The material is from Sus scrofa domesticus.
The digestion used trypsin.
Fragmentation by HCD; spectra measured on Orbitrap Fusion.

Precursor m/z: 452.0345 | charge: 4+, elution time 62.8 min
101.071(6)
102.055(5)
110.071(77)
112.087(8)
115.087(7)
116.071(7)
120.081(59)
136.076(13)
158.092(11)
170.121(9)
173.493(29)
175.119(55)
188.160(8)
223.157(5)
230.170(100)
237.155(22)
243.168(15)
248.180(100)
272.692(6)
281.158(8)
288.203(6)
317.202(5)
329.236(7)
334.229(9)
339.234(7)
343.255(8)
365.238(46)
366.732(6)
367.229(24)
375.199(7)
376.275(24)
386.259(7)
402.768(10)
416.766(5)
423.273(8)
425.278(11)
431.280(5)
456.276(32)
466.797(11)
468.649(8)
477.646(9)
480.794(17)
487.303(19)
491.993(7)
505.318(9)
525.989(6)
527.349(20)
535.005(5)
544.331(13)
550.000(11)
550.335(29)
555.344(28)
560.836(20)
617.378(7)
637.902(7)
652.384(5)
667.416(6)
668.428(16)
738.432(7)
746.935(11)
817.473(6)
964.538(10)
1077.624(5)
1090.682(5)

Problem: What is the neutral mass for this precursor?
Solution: 1804.109 Da, i.e. (m/z − 1.00728) × 4.

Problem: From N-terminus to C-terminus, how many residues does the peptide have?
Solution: The peptide has 11 residues.

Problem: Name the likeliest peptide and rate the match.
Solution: [+229.1629]-SRVIFQLK[+229.1629]AER
Confidence in the match: very high

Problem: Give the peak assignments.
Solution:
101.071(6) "immonium Q"
102.055(5) "immonium E"
110.071(77) "?"
112.087(8) "immonium R-17"
115.087(7) "?"
116.071(7) "?"
120.081(59) "immonium F"
136.076(13) "?"
158.092(11) "y1-17"
170.121(9) "?"
173.493(29) "?"
175.119(55) "y1"
188.160(8) "?"
223.157(5) "?"
230.170(100) "cleaved tag"
237.155(22) "b2(2+)"
243.168(15) "?"
248.180(100) "?"
272.692(6) "?"
281.158(8) "?"
288.203(6) "?"
317.202(5) "b1"
329.236(7) "?"
334.229(9) "b4-18(2+)"
339.234(7) "?"
343.255(8) "?"
365.238(46) "?"
366.732(6) "y4(2+)"
367.229(24) "?"
375.199(7) "y3"
376.275(24) "?"
386.259(7) "?"
402.768(10) "?"
416.766(5) "b5(2+)"
423.273(8) "y5(2+)"
425.278(11) "?"
431.280(5) "?"
456.276(32) "b2-17"
466.797(11) "?"
468.649(8) "?"
477.646(9) "b8(3+)"
480.794(17) "b6(2+)"
487.303(19) "y6(2+)"
491.993(7) "?"
505.318(9) "?"
525.989(6) "?"
527.349(20) "?"
535.005(5) "?"
544.331(13) "?"
550.000(11) "?"
550.335(29) "?"
555.344(28) "b3-17"
560.836(20) "y7(2+)"
617.378(7) "y8(2+)"
637.902(7) "?"
652.384(5) "?"
667.416(6) "?"
668.428(16) "b4-17"
738.432(7) "?"
746.935(11) "?"
817.473(6) "?"
964.538(10) "?"
1077.624(5) "?"
1090.682(5) "?"

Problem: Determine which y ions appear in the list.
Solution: y1, y3, y4, y5, y6, y7 and y8.

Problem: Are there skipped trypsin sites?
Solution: Cleavage was missed after R2 and K8, for a total of 2.